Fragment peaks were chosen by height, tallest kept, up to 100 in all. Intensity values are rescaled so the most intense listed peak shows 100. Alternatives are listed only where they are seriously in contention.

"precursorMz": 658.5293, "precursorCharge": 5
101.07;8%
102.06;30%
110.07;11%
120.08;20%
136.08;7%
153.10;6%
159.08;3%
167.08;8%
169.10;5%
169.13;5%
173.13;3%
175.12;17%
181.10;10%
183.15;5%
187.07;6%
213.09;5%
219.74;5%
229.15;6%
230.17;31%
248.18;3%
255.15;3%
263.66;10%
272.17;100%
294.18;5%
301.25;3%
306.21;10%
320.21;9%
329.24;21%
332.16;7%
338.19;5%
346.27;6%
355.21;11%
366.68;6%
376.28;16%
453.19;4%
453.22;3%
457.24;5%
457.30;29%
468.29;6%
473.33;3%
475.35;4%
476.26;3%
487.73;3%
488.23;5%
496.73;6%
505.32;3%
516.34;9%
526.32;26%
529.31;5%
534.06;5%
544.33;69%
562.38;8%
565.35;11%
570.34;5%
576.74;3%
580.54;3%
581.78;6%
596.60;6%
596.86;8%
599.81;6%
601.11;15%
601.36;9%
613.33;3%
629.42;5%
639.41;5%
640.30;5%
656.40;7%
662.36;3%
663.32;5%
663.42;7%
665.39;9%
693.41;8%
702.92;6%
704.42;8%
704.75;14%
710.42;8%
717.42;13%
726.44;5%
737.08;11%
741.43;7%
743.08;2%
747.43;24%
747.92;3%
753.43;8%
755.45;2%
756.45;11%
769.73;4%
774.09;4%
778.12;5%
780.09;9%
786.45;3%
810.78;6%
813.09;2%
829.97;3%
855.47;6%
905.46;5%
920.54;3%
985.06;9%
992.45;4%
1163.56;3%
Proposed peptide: (+229.16)-VQSLEGEK(+229.16)LS(+79.97)PK(+229.16)S(+79.97)DIS(+79.97)PLT(+79.97)PR
Match probability: 70%
Next best: (+229.16)-VQS(+79.97)LEGEK(+229.16)LSPK(+229.16)S(+79.97)DIS(+79.97)PLT(+79.97)PR, 15%; (+229.16)-VQS(+79.97)LEGEK(+229.16)LS(+79.97)PK(+229.16)SDIS(+79.97)PLT(+79.97)PR, 5%
Too few site-determining ions to place the modification firmly.
From protein: Microtubule-associated protein 1B (Map1b, P14873)
Location: 1766-1786
Protein's organism: Mus musculus
Fragment annotation for the leading candidate:
immonium Q 101.07
immonium E 102.06
y1+ 175.12
whole tag 230.17
y2-NH3+ 255.15
y2+ 272.17
a1+ 301.25
b1+ 329.24
y5++ 332.16
y3-H3PO4+ 355.21
y6-H3PO4++ 366.68
y3+ 453.19
b2+ 457.30
y4-H3PO4+ 468.29
a3+ 516.34
b3-H2O+ 526.32
b3+ 544.33
y5-H3PO4+ 565.35
b4-H2O+ 639.41
y5+ 663.32
b8++ 665.39
b10-H3PO4++ 756.45

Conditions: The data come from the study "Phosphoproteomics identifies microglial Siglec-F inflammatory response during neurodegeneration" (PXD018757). organism=Mus musculus. Recorded for this sample: method: TMT labelled, phosphopeptide enrichment, LC-MS/MS. The sample was digested using trypsin. Frag. method: HCD.